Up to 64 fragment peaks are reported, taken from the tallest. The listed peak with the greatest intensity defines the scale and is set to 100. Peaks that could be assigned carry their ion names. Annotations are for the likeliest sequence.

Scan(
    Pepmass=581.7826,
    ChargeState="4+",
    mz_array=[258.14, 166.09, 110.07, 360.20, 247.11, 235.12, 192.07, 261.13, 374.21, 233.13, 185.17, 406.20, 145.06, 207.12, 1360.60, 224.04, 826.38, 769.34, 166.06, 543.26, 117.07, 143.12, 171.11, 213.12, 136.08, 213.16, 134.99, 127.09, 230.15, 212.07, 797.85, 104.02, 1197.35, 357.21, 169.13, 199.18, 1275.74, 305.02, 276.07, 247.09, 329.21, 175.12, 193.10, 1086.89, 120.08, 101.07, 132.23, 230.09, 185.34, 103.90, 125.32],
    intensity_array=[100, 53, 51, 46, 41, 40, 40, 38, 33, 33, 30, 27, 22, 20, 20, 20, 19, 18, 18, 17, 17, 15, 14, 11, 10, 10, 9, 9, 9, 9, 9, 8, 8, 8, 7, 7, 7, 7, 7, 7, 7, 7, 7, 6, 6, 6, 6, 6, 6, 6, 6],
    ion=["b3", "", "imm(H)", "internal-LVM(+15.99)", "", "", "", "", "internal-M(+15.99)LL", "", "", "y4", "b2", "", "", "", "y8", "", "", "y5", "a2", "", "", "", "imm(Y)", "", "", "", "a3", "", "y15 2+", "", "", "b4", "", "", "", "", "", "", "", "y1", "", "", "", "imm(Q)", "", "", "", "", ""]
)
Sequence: SGLVM(+15.99)LLPHGYEGQGPEHSSGR [0.90]
Modifications: oxidation on M5
Elemental formula: C99H154N30O33S
Monoisotopic mass: 2323.1015 Da
Precursor mass error: -0.1 ppm
Share of listed intensity explained: 40%
Bond coverage: 8 of 21
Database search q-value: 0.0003
Protein match: 2-oxoglutarate dehydrogenase E1 component (odhA, P23129)
Residues: 716-737
Observed mass: 2323.101 Da
Order not fixed by the main ion series: S1-G2, M5-L7, P8-Q14, G15-E17, S19-G21

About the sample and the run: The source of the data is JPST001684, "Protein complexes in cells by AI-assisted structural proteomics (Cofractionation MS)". The sample was prepared from Bacillus subtilis subsp. subtilis str. 168. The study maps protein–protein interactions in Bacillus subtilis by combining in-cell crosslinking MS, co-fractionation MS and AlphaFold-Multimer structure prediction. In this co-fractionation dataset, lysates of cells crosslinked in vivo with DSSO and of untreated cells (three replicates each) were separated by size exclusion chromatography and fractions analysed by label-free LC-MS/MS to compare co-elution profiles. Recorded for this sample: strain: 168. The protein sample was treated with trypsin for digestion. The instrument was Q Exactive.